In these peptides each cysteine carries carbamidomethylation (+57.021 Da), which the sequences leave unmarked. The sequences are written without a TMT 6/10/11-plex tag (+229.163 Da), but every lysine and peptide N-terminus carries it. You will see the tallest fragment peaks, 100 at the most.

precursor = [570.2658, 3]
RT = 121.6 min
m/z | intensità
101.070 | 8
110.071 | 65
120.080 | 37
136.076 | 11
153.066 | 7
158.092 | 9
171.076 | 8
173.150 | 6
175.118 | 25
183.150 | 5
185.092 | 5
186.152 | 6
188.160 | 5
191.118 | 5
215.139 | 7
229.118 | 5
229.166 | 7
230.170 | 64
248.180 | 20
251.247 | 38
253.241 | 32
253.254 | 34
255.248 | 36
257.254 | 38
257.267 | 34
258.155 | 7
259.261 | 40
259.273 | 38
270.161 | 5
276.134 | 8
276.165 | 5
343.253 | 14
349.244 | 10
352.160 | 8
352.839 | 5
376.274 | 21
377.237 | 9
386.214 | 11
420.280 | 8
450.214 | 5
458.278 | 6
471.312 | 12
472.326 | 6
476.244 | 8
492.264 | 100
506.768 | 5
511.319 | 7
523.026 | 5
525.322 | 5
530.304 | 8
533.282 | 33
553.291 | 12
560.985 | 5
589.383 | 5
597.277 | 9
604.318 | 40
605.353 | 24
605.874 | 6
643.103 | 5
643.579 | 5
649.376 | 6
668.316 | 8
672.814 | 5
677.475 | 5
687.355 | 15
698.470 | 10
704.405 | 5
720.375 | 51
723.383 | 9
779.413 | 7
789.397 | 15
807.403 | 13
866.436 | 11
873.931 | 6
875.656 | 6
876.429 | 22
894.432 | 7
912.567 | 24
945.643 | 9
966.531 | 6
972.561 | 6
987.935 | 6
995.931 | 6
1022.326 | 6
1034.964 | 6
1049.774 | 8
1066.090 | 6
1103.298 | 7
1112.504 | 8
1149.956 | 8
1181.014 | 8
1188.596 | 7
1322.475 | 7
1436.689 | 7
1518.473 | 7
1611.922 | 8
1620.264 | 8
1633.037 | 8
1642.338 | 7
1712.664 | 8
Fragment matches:
101.070: imm(Q)
120.080: imm(F)
153.066: y2-NH3++
158.092: y1-NH3
175.118: y1
230.170: whole tag
258.155: y2-CH4SO
349.244: a1
377.237: b1
386.214: y3-CH4SO
450.214: y3
492.264: b2
533.282: y4-CH4SO
597.277: y4
604.318: y5-CH4SO
605.353: b3
668.316: y5
720.375: b4
779.413: a5
789.397: b5-H2O
807.403: b5
876.429: b6-H2O
894.432: b6
1112.504: b8
Likeliest peptide: FDIDSSM(+15.99)AFQM(+15.99)R
Match confidence: confident, 99%
Chemical formula: C70[13C]4H114N17[15N]O24S2
Theoretical neutral mass: 1707.7799 Da
Mass error: -2.6 ppm
Intensity explained: 38%
Bonds covered: 10 of 11
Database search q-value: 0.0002
From protein: Vitellogenin (MGAL_10B083961, A0A8B6F3S5)
Species: Mytilus galloprovincialis
Precursor neutral mass: 1707.776 Da
Order not fixed by the main ion series: Q10-M11

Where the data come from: Source organism: Mytilus galloprovincialis. Sample conditions: material: oocytes; multiplexed conditions: seawater control, DMSO 1.5 M, ethylene glycol 1.5 M, each cryoprotectant with flash freezing or monitored slow freezing; fraction: 5. Cleaved with trypsin. Acquired on LTQ Orbitrap Elite.